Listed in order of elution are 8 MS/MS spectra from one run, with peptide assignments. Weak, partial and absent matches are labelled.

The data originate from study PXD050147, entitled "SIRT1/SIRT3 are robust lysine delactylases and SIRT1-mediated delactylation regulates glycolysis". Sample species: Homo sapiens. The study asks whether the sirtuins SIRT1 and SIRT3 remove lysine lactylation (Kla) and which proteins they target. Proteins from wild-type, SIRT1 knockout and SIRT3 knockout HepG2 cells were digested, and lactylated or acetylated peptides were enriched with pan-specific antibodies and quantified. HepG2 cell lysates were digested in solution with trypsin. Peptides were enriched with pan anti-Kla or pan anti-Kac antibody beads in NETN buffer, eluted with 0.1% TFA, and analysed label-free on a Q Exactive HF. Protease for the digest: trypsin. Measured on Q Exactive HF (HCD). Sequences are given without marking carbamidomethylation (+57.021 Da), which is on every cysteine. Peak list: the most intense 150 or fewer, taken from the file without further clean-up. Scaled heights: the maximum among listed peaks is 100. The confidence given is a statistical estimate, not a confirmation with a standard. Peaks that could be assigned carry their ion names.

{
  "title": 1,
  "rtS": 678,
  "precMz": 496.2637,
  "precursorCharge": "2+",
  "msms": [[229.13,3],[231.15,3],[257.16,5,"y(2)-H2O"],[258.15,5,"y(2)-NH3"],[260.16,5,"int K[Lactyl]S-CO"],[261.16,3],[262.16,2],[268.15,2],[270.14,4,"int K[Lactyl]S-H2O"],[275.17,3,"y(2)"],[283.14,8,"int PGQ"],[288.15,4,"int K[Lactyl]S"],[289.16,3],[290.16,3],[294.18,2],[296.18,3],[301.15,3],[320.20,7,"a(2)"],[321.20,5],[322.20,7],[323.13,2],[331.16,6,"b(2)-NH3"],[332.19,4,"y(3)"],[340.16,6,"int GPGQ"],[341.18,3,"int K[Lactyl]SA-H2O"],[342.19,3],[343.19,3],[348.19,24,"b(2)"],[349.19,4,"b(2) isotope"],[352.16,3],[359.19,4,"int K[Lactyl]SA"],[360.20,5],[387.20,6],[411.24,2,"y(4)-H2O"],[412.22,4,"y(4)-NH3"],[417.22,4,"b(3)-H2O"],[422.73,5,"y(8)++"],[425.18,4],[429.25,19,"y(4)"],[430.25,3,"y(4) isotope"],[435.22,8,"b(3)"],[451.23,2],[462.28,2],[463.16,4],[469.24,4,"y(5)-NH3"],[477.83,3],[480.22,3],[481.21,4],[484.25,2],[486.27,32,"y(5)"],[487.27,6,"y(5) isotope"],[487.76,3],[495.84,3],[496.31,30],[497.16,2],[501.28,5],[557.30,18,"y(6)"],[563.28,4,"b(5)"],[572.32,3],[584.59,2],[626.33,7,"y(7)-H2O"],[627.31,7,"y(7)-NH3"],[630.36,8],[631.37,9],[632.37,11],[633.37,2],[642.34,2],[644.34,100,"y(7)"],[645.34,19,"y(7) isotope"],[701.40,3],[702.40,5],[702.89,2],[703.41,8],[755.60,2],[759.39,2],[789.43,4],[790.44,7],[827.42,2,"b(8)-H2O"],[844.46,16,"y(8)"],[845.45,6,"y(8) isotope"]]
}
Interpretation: FK[Lactyl]SAGPGQK - 90%
Modified residues: lactylation on K2
Molecular formula: C44H70N12O14
Explained intensity: 64%
Observed mass: 990.513 Da

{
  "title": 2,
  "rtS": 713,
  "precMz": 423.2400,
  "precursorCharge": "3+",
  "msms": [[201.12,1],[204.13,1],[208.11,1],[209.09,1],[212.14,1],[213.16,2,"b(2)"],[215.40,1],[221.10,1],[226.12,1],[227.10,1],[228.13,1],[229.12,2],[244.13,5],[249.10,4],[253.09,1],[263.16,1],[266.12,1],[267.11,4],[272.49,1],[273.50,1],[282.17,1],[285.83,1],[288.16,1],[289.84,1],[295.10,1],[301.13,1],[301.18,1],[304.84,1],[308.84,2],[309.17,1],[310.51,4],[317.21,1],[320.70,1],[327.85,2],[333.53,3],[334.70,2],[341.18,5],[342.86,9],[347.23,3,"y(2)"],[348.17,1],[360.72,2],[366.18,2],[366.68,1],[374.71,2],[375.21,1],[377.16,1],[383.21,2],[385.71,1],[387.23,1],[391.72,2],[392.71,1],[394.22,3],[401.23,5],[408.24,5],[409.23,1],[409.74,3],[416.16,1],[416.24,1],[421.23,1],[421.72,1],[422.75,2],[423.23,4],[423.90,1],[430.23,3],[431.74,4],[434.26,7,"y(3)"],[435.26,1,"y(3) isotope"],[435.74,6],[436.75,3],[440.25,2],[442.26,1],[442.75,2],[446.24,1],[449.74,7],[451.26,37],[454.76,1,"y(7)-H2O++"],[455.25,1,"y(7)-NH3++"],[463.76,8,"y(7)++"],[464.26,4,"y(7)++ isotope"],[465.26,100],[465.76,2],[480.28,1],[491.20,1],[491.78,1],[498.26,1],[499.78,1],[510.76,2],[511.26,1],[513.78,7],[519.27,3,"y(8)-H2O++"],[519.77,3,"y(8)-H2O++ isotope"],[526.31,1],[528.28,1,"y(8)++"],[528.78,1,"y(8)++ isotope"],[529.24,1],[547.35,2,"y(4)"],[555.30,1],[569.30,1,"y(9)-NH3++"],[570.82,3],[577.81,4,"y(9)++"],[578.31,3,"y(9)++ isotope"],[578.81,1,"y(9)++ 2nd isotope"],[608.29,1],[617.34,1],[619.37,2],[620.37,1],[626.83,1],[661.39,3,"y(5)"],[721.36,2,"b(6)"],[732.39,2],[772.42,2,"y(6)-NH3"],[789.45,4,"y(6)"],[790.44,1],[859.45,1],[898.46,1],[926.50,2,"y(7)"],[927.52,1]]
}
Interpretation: IVEHQNLSK[Lactyl]K - 35%
Observed mass: 1266.698 Da

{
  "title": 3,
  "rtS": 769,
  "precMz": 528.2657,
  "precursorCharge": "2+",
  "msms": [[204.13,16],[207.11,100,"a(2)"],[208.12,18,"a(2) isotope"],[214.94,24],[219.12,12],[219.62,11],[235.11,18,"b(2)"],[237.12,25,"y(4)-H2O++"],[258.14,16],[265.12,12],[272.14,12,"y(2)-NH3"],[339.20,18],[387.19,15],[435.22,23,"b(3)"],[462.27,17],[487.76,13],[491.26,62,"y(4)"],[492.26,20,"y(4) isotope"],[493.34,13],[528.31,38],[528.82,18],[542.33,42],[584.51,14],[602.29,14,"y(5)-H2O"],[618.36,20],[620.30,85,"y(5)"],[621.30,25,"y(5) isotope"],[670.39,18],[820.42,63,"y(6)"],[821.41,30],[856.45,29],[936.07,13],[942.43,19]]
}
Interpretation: SFK[Lactyl]ETTNR selected as M+1 - 40%
Observed mass: 1054.517 Da (M+1 peak)

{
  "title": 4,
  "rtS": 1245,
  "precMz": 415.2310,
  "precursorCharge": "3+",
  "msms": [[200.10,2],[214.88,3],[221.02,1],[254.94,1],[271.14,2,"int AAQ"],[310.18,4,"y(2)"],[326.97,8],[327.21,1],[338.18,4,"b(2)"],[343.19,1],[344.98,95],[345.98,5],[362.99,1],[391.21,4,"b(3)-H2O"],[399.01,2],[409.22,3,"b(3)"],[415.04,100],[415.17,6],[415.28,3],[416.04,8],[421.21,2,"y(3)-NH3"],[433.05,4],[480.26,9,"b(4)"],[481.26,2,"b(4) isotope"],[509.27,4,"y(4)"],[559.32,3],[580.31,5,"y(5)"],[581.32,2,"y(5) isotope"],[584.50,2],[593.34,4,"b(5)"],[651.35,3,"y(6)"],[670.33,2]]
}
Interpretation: HK[Lactyl]AALAAAQYK - 90%
Modified residues: lactylation on K2
Molecular formula: C56H90N16O16
Explained intensity: 16%
Observed mass: 1242.671 Da

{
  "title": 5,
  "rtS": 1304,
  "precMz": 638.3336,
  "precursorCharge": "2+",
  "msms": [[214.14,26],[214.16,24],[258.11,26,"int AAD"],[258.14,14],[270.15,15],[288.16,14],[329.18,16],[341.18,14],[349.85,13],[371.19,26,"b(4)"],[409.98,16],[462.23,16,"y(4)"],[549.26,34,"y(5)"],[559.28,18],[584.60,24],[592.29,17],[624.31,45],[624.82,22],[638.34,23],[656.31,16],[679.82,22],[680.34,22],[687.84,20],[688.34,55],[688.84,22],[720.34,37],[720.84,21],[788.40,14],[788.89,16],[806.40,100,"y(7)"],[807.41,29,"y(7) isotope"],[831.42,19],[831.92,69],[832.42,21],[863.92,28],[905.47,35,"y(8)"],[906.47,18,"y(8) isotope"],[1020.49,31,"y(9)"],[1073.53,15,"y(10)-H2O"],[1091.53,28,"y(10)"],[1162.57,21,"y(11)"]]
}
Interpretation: LAADVGK[Lactyl]SGTER - 75%
Observed mass: 1274.653 Da

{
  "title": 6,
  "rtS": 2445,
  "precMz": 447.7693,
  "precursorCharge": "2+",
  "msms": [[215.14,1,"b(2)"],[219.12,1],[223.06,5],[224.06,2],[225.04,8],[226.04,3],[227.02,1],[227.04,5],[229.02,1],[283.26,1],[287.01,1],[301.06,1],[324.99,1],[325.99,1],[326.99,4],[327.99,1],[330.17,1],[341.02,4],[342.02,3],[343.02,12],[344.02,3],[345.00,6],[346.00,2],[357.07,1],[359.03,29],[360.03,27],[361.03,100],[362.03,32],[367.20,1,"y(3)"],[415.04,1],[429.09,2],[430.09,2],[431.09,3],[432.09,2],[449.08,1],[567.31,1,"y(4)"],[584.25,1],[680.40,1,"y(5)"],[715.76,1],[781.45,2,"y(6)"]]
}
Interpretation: LTLK[Lactyl]GYK - 35%
Observed mass: 893.524 Da

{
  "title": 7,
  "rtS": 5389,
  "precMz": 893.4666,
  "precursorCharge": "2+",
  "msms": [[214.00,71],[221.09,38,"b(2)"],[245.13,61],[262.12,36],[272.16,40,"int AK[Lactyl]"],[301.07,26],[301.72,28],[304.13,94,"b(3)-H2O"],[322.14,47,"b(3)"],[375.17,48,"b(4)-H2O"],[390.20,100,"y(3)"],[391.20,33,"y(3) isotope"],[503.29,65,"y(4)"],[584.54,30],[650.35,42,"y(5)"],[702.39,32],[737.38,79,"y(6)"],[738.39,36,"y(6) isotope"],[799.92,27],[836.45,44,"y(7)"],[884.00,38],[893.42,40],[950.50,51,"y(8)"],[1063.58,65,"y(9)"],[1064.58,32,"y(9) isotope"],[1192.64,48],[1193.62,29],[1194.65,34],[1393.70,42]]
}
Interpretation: GYTAK[Lactyl]ELNVSFINEK selected as M+1 - 90%
Modified residues: lactylation on K5
Molecular formula: C80H125N19O27
Explained intensity: 60%
Observed mass: 1784.919 Da (M+1 peak)

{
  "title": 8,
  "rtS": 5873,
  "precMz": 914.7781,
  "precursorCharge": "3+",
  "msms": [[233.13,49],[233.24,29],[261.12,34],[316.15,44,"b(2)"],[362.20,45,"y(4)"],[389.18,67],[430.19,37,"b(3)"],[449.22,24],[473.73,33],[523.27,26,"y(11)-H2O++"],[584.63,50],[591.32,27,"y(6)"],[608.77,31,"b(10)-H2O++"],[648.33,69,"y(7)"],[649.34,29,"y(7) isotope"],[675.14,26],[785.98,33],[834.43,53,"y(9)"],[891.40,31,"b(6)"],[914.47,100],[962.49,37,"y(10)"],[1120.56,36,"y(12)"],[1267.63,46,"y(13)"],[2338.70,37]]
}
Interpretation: DK[Lactyl]NFQWANTGAAVFGTQSVGTQSAGK - 40%
Observed mass: 2741.312 Da